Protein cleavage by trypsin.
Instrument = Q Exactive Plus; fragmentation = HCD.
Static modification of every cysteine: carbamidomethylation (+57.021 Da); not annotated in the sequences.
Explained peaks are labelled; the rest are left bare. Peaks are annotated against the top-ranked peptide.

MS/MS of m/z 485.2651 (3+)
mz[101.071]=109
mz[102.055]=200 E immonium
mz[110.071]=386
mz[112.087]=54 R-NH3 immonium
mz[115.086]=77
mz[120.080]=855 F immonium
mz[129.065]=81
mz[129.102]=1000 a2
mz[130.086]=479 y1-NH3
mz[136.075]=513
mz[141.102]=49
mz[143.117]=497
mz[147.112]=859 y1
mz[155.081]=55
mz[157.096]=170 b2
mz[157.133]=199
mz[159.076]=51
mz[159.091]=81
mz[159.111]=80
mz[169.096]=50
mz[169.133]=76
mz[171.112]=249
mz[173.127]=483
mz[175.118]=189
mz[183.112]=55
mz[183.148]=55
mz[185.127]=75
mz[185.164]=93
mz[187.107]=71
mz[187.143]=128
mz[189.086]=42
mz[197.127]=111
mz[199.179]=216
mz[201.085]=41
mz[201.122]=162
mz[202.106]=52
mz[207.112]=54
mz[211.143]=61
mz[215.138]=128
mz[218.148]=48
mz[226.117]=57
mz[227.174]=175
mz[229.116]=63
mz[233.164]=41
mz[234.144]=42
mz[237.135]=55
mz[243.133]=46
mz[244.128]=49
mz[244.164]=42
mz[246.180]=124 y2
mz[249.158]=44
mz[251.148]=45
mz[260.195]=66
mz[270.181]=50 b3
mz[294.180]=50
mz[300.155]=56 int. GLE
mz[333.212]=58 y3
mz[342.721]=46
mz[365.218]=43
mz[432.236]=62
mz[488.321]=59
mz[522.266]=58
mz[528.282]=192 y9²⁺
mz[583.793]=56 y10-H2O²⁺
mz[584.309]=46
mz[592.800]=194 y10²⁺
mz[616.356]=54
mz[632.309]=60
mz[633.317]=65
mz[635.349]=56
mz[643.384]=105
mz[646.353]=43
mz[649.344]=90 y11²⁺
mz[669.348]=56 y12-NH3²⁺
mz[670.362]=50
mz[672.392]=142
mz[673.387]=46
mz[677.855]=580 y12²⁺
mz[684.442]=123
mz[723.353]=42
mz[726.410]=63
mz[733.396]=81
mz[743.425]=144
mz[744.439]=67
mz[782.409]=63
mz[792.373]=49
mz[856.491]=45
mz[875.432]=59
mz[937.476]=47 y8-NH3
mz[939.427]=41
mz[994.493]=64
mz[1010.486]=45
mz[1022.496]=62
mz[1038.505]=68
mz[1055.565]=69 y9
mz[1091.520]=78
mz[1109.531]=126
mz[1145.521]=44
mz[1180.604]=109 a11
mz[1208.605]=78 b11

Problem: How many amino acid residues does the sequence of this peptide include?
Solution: It contains 13 residues.

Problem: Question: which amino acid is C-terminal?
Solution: Residue: lysine (K).

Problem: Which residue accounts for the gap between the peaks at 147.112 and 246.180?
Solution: The distance between the peaks is 99.068, which fits the residue mass of valine (V), 99.068.

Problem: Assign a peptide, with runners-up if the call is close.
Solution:
- VGLETGRFNFSVK - firm, 99%